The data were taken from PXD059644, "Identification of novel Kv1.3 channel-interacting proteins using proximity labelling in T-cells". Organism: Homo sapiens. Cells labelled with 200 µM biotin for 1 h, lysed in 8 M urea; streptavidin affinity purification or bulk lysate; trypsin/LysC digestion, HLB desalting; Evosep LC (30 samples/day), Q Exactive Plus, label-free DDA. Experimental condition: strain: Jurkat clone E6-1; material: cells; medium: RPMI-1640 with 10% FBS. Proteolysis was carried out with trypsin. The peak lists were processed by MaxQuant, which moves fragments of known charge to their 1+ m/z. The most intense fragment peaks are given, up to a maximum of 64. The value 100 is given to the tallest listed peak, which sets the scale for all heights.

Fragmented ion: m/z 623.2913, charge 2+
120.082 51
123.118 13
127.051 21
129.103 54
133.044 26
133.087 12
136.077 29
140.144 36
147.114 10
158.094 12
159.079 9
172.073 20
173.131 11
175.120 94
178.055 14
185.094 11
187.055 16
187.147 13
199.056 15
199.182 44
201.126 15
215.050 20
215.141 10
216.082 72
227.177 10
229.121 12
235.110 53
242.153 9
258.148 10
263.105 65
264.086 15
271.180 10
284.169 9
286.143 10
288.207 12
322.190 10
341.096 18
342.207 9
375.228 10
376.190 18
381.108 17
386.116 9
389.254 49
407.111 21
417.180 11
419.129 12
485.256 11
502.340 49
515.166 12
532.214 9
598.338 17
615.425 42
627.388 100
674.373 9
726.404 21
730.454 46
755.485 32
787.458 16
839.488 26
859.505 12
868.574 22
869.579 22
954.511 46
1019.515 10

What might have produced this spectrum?
C[Carbamidomethyl]MDLQLFYR (confidence 99%)

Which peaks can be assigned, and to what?
- 175.120: y1 +R
- 485.256: y3 +FY
- 598.338: y4 +L
- 726.404: y5 +Q
- 839.488: y6 +L
- 954.511: y7 +D
- 407.111: b3 +C[Carbamidomethyl]MD
- 158.094: y1-NH3
- 133.044: a1
- 264.086: a2
- 120.082: F immonium
- 136.077: Y immonium